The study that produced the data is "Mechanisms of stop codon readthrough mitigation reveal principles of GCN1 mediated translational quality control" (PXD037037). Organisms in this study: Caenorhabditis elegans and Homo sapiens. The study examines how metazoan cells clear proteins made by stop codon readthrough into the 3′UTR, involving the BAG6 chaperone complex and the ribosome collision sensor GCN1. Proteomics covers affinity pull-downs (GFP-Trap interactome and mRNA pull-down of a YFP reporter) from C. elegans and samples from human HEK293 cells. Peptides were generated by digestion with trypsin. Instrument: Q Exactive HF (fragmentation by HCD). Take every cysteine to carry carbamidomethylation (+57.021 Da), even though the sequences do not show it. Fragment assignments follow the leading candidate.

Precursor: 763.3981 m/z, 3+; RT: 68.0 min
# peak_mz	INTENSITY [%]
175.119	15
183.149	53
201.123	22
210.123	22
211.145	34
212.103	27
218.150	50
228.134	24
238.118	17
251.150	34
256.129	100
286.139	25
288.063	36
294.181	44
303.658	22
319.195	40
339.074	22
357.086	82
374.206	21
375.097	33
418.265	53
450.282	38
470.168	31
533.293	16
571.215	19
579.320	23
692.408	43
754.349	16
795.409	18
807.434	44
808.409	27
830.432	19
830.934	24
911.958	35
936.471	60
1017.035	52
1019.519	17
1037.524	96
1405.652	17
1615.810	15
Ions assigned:
mz,ion
218.150,y2 +AK
319.195,y3 +T
418.265,y4 +V
533.293,y5 +D
830.432,y15(2+)
911.958,y16(2+) +Y
1017.035,y18(2+) +PL
256.129,b3 +PGT
201.123,y2-NH3
238.118,b3-H2O
1037.524,b10-H2O
228.134,a3
374.206,PLY internal
830.934,y15(2+) isotope
Shortlist:
1) PGTPLYAAHFRPGQYVDVTAK, 0.90
Explained intensity: 41%
Bonds covered: 7 of 20
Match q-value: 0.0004
Source protein: Large ribosomal subunit protein uL3m (MRPL3, P09001)
Position in protein: 189-209
Taxon: Homo sapiens
Measured neutral mass: 2287.172 Da